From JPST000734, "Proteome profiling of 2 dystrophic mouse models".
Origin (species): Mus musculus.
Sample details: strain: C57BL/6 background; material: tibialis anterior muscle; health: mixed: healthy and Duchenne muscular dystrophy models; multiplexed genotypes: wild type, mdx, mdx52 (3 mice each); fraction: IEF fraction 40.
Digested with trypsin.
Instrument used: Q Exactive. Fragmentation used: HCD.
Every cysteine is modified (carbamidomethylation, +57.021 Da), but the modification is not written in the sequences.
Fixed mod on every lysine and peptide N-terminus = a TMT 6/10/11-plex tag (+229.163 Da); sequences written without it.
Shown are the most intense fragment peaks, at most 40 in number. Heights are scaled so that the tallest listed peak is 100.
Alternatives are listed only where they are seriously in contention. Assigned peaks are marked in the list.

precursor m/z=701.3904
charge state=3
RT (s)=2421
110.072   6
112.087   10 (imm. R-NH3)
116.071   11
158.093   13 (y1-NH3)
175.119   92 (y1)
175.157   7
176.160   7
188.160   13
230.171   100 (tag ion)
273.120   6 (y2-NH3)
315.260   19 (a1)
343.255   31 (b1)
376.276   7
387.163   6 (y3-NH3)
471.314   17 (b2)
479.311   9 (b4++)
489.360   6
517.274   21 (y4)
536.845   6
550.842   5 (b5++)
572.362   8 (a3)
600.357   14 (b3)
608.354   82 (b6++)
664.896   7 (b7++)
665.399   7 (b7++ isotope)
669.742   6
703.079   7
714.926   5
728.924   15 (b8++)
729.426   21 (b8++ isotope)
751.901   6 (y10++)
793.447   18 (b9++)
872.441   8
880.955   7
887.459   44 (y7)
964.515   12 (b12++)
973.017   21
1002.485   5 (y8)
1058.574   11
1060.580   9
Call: LQEKE(+14.02)DLQELNDR
Estimated confidence: 90%
Formula: C84[13C]8H154N22[15N]2O31; Error: +3.5 ppm; Explained intensity: 81%; Backbone bonds with an ion: 10 of 12; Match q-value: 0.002; Protein's organism: Mus musculus; Measured neutral mass: 2101.149 Da; Residues whose order the peaks leave open: L10-D12